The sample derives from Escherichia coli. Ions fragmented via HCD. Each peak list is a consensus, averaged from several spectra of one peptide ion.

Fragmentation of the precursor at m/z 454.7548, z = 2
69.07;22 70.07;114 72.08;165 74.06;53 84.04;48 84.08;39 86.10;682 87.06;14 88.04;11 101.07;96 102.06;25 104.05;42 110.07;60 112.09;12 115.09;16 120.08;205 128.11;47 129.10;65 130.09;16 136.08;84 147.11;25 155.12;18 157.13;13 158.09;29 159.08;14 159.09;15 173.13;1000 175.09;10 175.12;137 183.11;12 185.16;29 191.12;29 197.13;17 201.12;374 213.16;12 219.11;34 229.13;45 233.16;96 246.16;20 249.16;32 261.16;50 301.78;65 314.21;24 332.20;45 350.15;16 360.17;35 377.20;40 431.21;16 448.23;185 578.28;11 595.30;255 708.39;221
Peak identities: 175.12 y1 +R, 246.16 y2 +A, 377.20 y3 +M, 448.23 y4 +A, 595.30 y5 +F, 708.39 y6 +I, 201.12 b2 +TV, 314.21 b3 +I, 158.09 y1-NH3, 229.13 y2-NH3, 360.17 y3-NH3, 431.21 y4-NH3, 578.28 y5-NH3, 183.11 b2-H2O, 74.06 a1, 173.13 a2, 185.16 int VI-CO, 191.12 int FA-CO, 213.16 int VI, 219.11 int FA, 233.16 int IF-CO, 261.16 int IF, 332.20 int IFA, 350.15 int FAM, 72.08 immonium V, 86.10 immonium L/I, 104.05 immonium M, 112.09 immonium R-NH3, 120.08 immonium F
Possible sequences:
#1 TVIFAMAR, near certain, 99%
Formula: C41H69N11O10S | Protein: Citrate synthase (gltA, P0ABH7) | Protein's organism: Escherichia coli | Order not shown by the fragments: T1-V2